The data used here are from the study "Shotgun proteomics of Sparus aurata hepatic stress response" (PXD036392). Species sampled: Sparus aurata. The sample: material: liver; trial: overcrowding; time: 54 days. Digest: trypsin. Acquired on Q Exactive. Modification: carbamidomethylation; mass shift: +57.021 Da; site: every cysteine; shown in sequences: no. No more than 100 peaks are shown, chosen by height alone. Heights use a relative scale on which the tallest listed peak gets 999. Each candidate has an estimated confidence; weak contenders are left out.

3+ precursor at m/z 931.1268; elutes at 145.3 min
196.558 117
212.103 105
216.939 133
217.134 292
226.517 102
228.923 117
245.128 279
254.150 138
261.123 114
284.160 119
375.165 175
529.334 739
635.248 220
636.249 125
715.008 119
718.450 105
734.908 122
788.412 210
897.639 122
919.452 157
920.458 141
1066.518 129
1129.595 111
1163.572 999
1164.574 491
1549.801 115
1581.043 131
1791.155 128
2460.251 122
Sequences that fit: {"GTLFFSNEIQQYTVPFMGSDPSVVK": "60%"}
Measured neutral mass: 2790.359 Da
Labelled peaks: 1163.572 -> y11; 529.334 -> y5; 1164.574 -> y11 M+1; 217.134 -> internal-PF-CO; 245.128 -> internal-PF; 635.248 -> internal-PFMGSD; 788.412 -> y8; 919.452 -> y9; 920.458 -> y9 M+1; 254.150 -> b3-H2O; 1066.518 -> y10; 636.249 -> internal-PFMGSD M+1; 284.160 -> internal-PSV